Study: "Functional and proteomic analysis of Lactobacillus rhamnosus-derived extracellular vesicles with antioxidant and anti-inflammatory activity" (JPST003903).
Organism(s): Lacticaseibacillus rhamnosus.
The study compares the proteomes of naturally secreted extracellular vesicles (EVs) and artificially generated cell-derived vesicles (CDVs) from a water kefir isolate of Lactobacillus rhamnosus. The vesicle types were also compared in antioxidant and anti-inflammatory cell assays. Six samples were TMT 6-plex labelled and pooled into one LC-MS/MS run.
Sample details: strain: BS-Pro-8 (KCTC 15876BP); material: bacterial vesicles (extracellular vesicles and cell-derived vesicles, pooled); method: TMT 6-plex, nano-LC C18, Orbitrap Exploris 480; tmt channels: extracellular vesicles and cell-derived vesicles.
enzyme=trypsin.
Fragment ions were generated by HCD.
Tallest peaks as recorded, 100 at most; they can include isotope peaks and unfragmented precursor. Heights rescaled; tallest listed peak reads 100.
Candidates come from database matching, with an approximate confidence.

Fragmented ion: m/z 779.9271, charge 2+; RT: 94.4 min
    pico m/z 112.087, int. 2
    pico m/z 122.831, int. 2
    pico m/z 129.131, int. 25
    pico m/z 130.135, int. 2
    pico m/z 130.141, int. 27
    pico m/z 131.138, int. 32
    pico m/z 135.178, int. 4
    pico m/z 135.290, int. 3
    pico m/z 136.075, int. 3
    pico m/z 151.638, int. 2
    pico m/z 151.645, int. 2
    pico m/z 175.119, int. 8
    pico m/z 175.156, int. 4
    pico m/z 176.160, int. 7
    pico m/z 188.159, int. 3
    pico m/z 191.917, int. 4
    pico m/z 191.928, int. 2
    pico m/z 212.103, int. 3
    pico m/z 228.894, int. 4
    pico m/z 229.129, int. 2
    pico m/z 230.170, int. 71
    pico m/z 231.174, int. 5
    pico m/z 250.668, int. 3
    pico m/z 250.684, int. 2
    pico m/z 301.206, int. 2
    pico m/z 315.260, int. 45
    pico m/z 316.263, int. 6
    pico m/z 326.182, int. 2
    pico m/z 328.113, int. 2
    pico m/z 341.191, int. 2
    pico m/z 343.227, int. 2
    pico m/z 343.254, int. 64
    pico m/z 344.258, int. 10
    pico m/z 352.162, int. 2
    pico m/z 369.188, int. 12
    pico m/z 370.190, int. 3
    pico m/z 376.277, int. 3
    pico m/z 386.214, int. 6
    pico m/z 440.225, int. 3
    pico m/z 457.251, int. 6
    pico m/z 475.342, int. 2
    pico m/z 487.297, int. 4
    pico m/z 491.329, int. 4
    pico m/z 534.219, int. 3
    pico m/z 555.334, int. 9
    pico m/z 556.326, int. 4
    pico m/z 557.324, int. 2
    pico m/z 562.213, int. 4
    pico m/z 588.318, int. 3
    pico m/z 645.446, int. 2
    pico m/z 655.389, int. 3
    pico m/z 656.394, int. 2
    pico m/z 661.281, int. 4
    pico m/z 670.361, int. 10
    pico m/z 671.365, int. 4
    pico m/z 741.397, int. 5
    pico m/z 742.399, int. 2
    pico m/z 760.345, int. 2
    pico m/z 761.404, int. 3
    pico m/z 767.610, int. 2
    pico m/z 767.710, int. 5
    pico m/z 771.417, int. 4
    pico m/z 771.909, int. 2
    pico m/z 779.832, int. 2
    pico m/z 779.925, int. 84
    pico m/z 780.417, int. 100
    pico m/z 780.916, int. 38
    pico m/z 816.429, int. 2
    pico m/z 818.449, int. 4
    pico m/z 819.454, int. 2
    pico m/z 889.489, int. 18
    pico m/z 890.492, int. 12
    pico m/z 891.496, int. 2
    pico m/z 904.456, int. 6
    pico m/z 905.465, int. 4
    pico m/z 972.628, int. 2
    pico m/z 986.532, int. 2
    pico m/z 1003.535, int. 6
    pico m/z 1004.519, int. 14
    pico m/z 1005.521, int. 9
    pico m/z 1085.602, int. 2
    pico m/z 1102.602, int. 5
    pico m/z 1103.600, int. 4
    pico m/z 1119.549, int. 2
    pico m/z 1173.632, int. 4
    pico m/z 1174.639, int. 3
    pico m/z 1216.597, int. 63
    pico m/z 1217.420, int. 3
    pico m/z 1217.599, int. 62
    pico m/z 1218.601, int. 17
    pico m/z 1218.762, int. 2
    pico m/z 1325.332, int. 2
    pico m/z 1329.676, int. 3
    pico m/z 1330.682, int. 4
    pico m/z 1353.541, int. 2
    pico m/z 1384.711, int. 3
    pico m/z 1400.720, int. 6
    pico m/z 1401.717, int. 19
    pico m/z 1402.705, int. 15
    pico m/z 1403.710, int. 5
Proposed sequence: (tmt)-IPDDAYVVAPNR
Confidence: 99%
Elemental formula: C67[13C]4H112N17[15N]O21; Calculated monoisotopic mass: 1557.8354 Da; Precursor mass error: +2.7 ppm; Share of listed intensity explained: 70%; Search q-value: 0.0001; Order taken from the database: P10-N11
Peaks accounted for: 112.087 = R-17 immonium, 129.131 = reporter ion, 130.135 = reporter ion, 130.141 = reporter ion, 131.138 = reporter ion, 136.075 = Y immonium, 175.119 = y(1), 212.103 = int. PN, 230.170 = whole tag, 231.174 = whole tag M+1, 315.260 = a(1), 316.263 = a(1) M+1, 328.113 = int. PDD, 343.254 = b(1), 344.258 = b(1) M+1, 369.188 = y(3)-17, 370.190 = y(3)-17 M+1, 386.214 = y(3), 440.225 = y(4)-17, 457.251 = y(4), 555.334 = b(3), 562.213 = int. PDDAY, 655.389 = y(6), 656.394 = y(6) M+1, 661.281 = int. PDDAYV, 670.361 = b(4), 671.365 = b(4) M+1, 741.397 = b(5), 742.399 = b(5) M+1, 771.417 = parent-17(2+), 779.925 = parent(2+), 818.449 = y(7), 819.454 = y(7) M+1, 889.489 = y(8), 890.492 = y(8) M+1, 891.496 = y(8) M+2, 904.456 = b(6), 905.465 = b(6) M+1, 1003.535 = b(7), 1004.519 = y(9), 1005.521 = y(9) M+1, 1102.602 = b(8), 1103.600 = b(8) M+1, 1119.549 = y(10), 1173.632 = b(9), 1174.639 = b(9) M+1, 1216.597 = y(11), 1217.599 = y(11) M+1, 1218.601 = y(11) M+2
Likely interfering peptide: (tmt)-AATDVEVAVVK(tmt) (2+, m/z 780.47): 376.277 = y(1), 475.342 = y(2), 588.318 = b(4), 645.446 = y(4), 816.429 = b(6), 972.628 = y(7), 986.532 = b(8), 1085.602 = b(9)